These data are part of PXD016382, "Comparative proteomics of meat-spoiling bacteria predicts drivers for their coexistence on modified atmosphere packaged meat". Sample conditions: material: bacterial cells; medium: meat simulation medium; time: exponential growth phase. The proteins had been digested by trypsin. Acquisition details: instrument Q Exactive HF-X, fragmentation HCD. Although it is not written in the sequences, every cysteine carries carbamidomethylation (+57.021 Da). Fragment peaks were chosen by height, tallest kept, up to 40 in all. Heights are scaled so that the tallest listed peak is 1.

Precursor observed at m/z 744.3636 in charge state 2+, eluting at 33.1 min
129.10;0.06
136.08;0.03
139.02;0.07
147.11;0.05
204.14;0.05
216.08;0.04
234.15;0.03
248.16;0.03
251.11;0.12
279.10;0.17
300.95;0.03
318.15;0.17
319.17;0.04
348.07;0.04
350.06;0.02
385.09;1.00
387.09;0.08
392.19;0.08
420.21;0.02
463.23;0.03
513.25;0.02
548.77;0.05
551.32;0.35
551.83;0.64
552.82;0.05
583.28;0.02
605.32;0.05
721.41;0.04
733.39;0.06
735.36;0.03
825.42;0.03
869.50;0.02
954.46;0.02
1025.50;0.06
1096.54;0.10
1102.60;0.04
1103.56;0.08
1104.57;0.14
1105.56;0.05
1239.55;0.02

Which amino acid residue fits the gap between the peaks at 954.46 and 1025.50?
The gap comes to 71.04. The residue that fits is alanine (A), residue mass 71.04.

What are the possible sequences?
DYIAAENKYTN(+0.98)GK
Est. probability: 99%

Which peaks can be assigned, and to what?
129.10 y1-H2O
136.08 imm. Y
147.11 y1
204.14 y2
251.11 a2
279.10 b2
319.17 y3
392.19 b3
420.21 y4
463.23 b4
513.25 y9^2
548.77 y10^2
583.28 y5
605.32 y11^2
735.36 prec-H2O^2
825.42 y7
954.46 y8
1025.50 y9
1096.54 y10

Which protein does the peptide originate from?
Lipoprotein (RAK27_10515, A0AAW9K2Y8, Carnobacterium maltaromaticum), residues 84 to 96.

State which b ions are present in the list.
b2, b3 and b4.

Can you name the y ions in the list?
y1, y2, y3, y4, y5, y7, y8, y9, y10 and y11.

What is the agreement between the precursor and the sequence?
Expected m/z 744.3543; deviation +12.5 ppm.